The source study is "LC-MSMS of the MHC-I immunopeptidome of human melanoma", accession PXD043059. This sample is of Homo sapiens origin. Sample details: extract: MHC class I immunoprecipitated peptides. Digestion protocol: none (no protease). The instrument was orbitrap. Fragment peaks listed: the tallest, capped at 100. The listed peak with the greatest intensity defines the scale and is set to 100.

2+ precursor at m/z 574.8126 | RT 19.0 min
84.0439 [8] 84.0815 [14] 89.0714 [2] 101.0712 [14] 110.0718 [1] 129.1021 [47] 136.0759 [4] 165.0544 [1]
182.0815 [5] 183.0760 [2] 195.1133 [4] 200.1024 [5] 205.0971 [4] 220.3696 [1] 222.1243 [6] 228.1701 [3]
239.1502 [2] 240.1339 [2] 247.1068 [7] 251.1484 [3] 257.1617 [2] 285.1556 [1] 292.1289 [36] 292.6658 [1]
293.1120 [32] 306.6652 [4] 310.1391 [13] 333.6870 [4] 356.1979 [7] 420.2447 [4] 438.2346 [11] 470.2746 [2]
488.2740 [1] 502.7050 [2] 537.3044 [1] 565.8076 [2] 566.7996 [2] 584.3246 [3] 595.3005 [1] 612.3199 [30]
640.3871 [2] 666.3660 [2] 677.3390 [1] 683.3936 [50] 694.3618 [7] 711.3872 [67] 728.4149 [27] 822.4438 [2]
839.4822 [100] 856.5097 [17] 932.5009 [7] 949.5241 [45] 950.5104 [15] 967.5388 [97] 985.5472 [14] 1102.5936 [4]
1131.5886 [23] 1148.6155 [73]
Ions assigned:
imm. Q-NH3 84.0439
imm. K-NH3 84.0815
imm. Q 101.0712
imm. Y 136.0759
y(1) 182.0815
b(2)-NH3 183.0760
b(2) 200.1024
int. VK 228.1701
int. KQ 257.1617
y(2)-H2O 292.1289
y(2)-NH3 293.1120
b(5)^2 306.6652
y(2) 310.1391
b(7)^2 420.2447
y(3) 438.2346
y(4) 537.3044
p-H2O^2 565.8076
a(5) 584.3246
b(5)-NH3 595.3005
b(5) 612.3199
a(6) 683.3936
b(6)-NH3 694.3618
b(6) 711.3872
b(7) 839.4822
y(7)-NH3 932.5009
y(7) 949.5241
b(8)-NH3 950.5104
b(8) 967.5388
p 1148.6155
Best hit: AQRQQVKQY
Conf.: firm
Mods: none | Precursor error: +0.7 ppm | Cleavages seen: 5 of 8 | Source protein: Microphthalmia-associated transcription factor (MITF, O75030) | Residues: 134-142 | Organism: Homo sapiens | Order not fixed by the main ion series: A1-Q2, R3-Q5